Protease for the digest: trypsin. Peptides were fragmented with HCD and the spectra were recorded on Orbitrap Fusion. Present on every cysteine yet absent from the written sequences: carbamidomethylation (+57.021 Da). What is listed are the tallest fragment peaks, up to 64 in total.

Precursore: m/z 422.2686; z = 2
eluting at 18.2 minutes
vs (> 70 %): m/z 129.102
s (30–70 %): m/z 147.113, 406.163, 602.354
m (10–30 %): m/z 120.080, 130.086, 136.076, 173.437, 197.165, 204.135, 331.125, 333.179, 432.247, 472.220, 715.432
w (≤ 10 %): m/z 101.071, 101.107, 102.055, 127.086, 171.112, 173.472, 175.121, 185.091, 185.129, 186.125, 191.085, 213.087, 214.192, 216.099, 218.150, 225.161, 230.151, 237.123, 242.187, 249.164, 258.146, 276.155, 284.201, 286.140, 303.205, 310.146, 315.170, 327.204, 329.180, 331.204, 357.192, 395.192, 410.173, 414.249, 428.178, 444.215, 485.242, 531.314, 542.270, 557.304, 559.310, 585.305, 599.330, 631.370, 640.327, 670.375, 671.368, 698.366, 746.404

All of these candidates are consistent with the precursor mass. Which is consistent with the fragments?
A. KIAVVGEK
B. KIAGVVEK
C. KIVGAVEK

Selected: A, KIAVVGEK.

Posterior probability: 0.99
Peak annotations:
101.107: a1
102.055: Imm-E
129.102: y1-H2O
130.086: y1-NH3
147.113: y1
214.192: a2
225.161: b2-NH3
242.187: b2
258.146: y2-H2O
276.155: y2
286.140: int. VGE
315.170: y3-H2O
327.204: int. AVVG
333.179: y3
432.247: y4
531.314: y5
602.354: y6
715.432: y7